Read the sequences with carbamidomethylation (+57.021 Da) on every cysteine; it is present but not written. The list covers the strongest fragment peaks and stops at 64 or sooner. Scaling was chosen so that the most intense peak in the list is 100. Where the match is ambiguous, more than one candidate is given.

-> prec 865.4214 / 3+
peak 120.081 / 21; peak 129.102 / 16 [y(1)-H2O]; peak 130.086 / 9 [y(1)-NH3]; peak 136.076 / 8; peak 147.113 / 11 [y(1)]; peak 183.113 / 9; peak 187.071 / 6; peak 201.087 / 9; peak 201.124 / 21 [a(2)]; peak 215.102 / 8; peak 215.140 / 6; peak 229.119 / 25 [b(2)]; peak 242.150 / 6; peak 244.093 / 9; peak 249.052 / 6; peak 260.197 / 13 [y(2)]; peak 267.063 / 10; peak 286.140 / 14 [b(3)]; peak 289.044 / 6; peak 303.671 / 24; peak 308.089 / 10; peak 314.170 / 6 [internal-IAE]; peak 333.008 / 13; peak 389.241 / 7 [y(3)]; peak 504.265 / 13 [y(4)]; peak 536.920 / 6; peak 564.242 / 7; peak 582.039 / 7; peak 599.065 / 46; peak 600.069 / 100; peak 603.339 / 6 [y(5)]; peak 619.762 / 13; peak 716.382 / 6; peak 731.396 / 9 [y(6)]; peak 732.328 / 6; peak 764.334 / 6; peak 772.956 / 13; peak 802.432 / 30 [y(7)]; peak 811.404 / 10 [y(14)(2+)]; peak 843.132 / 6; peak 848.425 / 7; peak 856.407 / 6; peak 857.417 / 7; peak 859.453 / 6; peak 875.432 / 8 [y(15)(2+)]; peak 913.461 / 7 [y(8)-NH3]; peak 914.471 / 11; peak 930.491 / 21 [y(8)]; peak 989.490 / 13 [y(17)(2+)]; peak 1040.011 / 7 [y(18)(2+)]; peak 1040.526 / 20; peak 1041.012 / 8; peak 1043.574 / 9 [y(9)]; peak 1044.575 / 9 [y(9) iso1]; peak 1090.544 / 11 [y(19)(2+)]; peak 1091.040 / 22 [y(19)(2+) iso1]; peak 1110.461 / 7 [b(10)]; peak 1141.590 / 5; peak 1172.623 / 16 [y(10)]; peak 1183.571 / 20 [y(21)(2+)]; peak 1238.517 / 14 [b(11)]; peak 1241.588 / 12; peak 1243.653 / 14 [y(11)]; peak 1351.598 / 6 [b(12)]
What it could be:
1. LDGETTDLQDQIAELQAQVDELK and a sodium ion in place of a proton (+21.982 Da), position not fixed by the fragments | 90%
Organism: Mus musculus

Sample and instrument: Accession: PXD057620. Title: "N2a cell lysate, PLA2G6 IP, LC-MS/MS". Origin (species): Mus musculus. Sample details: strain: N2a; material: cell lysate; treatment: PLA2G6 antibody pull-down; medium: DMEM with 10% fetal bovine serum; extract: co-immunoprecipitation, in-gel trypsin digest. enzyme=trypsin. Spectra from Q Exactive, fragmentation method HCD.